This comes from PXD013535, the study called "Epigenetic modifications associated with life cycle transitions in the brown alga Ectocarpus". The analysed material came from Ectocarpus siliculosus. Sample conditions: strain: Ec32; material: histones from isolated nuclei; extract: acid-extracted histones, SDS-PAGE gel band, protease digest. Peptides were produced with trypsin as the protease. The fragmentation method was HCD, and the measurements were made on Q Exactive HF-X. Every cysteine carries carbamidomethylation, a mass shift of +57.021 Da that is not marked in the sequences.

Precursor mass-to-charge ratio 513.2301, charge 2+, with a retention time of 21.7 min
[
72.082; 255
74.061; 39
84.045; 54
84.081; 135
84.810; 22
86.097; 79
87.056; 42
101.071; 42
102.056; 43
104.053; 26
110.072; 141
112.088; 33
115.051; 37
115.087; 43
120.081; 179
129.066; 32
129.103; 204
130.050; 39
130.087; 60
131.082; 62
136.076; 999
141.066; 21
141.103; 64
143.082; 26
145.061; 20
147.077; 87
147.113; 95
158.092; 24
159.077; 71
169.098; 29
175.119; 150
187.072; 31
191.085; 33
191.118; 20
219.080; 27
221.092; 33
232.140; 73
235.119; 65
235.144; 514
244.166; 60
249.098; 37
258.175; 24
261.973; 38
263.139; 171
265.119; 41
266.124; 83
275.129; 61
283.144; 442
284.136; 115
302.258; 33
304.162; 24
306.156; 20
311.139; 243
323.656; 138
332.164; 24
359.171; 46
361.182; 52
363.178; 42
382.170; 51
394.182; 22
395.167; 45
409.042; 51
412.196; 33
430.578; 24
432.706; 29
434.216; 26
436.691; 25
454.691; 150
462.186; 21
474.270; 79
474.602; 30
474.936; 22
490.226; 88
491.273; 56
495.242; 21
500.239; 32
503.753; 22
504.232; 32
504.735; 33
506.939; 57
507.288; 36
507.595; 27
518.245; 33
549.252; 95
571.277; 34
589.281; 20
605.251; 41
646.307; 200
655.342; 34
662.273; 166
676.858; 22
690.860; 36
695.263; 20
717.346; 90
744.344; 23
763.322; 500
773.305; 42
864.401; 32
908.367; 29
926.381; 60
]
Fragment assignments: imm Y at 136.076, a_2 at 235.144, y_7 at 763.322, imm V at 72.082, b_2 at 263.139, y_6 at 662.273, y_1 at 175.119, y_8-H2O++ at 454.691, y_4 at 490.226, y_2 at 232.140, internal TG at 159.077, internal TG-CO at 131.082, y_8 at 926.381, imm E-H2O at 84.045, y_3 at 361.182, imm E at 102.056, internal YT at 265.119, y_5 at 605.251, imm T at 74.061, imm R-NH3 at 112.088, internal EG at 187.072, y_8-H2O at 908.367, y_1-NH3 at 158.092, internal TG-H2O at 141.066
Sequence: VYTGDEEGR - near certain, 99%
Modifications: none; Elemental formula: C42H64N12O18; Monoisotopic mass: 1024.4462 Da; Precursor mass error: -0.5 ppm; Cleavages seen: 8 of 8; From protein: C3H1-type domain-containing protein (Esi_0026_0119, D8LJM7); Location: 224-232; Protein's organism: Ectocarpus siliculosus